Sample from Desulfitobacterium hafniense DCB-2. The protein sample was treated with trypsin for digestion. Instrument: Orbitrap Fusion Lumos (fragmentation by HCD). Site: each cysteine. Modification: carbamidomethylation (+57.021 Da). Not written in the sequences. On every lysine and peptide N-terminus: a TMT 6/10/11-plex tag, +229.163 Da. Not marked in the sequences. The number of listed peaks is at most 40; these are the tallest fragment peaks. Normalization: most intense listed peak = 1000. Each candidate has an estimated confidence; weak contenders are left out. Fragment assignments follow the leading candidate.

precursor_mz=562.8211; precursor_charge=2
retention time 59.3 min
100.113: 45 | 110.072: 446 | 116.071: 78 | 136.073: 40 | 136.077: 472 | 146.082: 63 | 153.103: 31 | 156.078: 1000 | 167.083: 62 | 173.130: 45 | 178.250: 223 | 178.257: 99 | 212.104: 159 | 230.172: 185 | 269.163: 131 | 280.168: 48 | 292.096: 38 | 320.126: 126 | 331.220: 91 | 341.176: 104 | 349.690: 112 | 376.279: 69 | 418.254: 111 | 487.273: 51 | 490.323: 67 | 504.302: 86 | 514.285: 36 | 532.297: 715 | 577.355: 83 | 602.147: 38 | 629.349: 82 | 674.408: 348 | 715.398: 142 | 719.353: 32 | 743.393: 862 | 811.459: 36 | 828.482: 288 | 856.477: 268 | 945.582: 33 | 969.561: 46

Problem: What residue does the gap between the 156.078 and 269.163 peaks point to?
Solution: For a gap of 113.085, the match is leucine or isoleucine (L/I), with residue mass 113.084.

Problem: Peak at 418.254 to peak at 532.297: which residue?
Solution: Difference 114.043, in line with asparagine (N) (residue mass 114.043).

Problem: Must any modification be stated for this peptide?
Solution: No modification to report.

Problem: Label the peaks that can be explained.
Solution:
y1 +H	156.08
y2 +I	269.16
b1 +T	331.22
b2 +S	418.25
b3 +N	532.30
b4 +P	629.35
b5 +N	743.39
b6 +I	856.48
b7 +I	969.56
b3-H2O	514.29
a3	504.30
a5	715.40
a6	828.48
int. NP	212.10
Imm-H	110.07
tag ion	230.17

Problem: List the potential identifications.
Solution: TSNPNIIH
Confidence: near certain, 99%
Other possibilities: n/a